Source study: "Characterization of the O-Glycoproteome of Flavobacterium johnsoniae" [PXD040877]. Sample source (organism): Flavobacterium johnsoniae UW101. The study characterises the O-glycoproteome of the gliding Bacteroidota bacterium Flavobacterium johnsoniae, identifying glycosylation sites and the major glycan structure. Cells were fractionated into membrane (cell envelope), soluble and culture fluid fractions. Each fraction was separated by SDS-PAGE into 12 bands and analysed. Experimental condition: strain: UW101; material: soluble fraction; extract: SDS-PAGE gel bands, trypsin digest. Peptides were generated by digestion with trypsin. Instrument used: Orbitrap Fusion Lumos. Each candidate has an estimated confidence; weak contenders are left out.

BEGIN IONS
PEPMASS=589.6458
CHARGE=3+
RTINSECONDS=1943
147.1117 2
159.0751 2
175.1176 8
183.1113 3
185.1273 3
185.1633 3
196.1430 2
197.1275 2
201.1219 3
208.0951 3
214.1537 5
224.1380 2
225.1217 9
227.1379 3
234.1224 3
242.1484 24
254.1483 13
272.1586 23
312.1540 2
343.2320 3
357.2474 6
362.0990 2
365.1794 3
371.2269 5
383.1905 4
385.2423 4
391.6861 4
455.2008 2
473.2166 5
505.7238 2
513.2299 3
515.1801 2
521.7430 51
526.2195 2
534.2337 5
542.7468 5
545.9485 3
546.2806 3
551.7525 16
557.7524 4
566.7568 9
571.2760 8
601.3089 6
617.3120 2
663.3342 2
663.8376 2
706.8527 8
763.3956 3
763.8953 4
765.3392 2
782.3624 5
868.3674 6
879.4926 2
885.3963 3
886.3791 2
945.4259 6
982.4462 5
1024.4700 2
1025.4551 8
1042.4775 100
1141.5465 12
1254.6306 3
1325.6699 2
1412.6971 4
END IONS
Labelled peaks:
y1	175.1176
y5	782.3624
y5²⁺	391.6861
y6	945.4259
y6²⁺	473.2166
y7	1042.4775
y7²⁺	521.7430
y8	1141.5465
y8²⁺	571.2760
y9	1254.6306
y10	1325.6699
y10²⁺	663.3342
y11	1412.6971
y11²⁺	706.8527
y12²⁺	763.3956
b2	242.1484
y5-NH3	765.3392
y7-H2O	1024.4700
y7-NH3	1025.4551
y7-NH3²⁺	513.2299
b2-H2O	224.1380
b2-NH3	225.1217
a2	214.1537
int(SA)	159.0751
int(IS-H2O)	183.1113
int(AL)	185.1273
int(VP)	197.1275
int(IS)	201.1219
int(ISA-H2O)	254.1483
int(ISA)	272.1586
int(SALV)	371.2269
int(ISAL)	385.2423
int(PYH[Carbamidomethyl])	455.2008
int(PYH[Carbamidomethyl]FHE)	868.3674
y10²⁺ M+1	663.8376
y12²⁺ M+1	763.8953
Proposed peptides:
1. IQISALVPYH[Carbamidomethyl]FHER (35%)
2. IQISALVPYHFH[Carbamidomethyl]ER (35%)
3. anything else (30%)